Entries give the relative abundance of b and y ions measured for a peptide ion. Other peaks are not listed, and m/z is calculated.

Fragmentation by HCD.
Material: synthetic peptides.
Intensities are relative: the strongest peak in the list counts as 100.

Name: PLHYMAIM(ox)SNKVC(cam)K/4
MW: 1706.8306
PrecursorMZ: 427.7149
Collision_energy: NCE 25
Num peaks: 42
136.075 49 Y immonium
147.113 13 y1
174.605 7 b3++
211.144 3 b2
256.137 12 b4++
267.657 2 y4++
307.143 17 y2
321.657 10 b5++
324.679 2 y5++
332.505 3 y8+++
348.203 44 b3
356.184 2 y9+++
357.176 12 b6++
368.195 5 y6++
399.864 1 y10+++
406.212 16 y3
413.718 7 b7++
434.883 1 b11+++
441.712 28 y7++
454.219 7 y11+++
487.235 4 b8++
498.254 34 y8++
499.905 11 y12+++
511.266 37 b4
530.751 1 b9++
533.773 100 y9++
537.600 33 y13+++
587.773 1 b10++
599.293 33 y10++
642.307 6 b5
648.350 3 y5
651.820 2 b11++
680.825 12 y11++
701.354 2 b12++
713.344 20 b6
735.382 13 y6
749.354 1 y12++
826.428 5 b7
882.417 10 y7
973.463 1 b8
995.501 1 y8
1066.538 1 y9

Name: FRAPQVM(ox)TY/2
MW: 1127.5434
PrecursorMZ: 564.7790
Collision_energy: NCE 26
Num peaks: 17
182.081 34 y1
283.129 100 y2
300.666 5 b5++
304.177 18 b2
350.200 15 b6++
375.214 15 b3
423.718 59 b7++
430.164 30 y3
474.242 46 b8++
529.233 7 y4
600.325 53 b5
657.291 1 y5
699.394 98 b6
825.381 9 y7
846.429 92 b7
947.477 20 b8
981.482 1 y8

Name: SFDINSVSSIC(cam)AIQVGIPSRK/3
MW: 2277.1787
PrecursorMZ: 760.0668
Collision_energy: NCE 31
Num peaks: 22
147.113 19 y1
235.108 34 b2
350.135 100 b3
463.219 8 b4
487.299 67 y4
600.383 5 y5
614.845 8 y11++
657.404 32 y6
671.387 18 y12++
714.903 5 y13++
756.473 19 y7
758.419 36 y14++
807.953 15 y15++
851.469 22 y16++
884.531 30 y8
908.491 43 y17++
965.033 13 y18++
997.615 11 y9
1022.546 29 y19++
1068.652 13 y10
1228.683 17 y11
1515.831 8 y14